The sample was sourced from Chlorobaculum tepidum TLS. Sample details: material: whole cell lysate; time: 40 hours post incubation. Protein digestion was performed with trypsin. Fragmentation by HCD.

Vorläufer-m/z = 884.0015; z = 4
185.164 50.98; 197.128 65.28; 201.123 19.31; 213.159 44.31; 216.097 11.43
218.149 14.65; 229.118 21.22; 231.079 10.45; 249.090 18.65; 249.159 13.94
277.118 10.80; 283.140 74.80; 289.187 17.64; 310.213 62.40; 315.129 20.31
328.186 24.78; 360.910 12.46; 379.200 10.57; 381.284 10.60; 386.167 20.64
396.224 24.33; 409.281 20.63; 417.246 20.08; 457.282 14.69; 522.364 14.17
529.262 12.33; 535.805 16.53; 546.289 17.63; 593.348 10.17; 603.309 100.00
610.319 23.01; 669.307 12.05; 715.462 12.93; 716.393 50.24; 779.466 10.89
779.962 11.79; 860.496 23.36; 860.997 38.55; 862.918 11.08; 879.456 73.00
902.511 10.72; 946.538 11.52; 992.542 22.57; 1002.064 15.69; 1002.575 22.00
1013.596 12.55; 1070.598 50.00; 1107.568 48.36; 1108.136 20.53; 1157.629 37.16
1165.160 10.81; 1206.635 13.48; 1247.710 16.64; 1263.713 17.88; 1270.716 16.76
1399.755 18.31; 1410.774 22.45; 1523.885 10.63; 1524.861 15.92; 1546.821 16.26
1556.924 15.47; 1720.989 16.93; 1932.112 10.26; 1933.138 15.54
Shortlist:
#1 VLPVIFSFKKPANLTLYPGQLVDIYIGEQAAK (90%)
PTMs: none
Elemental formula: C169H266N38O44
Monoisotopic mass: 3531.9745 Da
Mass error: +0.7 ppm
Intensity explained: 59%
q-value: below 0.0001
From protein: ABC-type export system, membrane fusion protein (CT0553, Q8KEX9)
Observed mass: 3531.977 Da
Residues whose order the peaks leave open: V1-L2, F6-L21, A31-K32
Annotation:
ion	m/z
y2	218.149
y3	289.187
y4	417.246
y5	546.289
y6	603.309
y7	716.393
y8	879.456
y9	992.542
y10	1107.568
y11	1206.635
b2	213.159
b3	310.213
b4	409.281
b5	522.364
y2-NH3	201.123
y5-NH3	529.262
a2	185.164
a4	381.284
PV internal	197.128
DI internal	229.118
PAN internal	283.140
GEQ internal	315.129
LVD internal	328.186
GEQA internal	386.167
PANL internal	396.224
PVIF internal	457.282
PGQLVD internal	610.319
Probable co-eluting peptide: M(ox)TGSSLLDDGKPVDELDSLFELSPEEWLLRK/4 at m/z 884.69, with b2 249.090, y5 715.462, y8 1070.598, y9 1157.629, y10 1270.716, y11 1399.755, y12 1546.821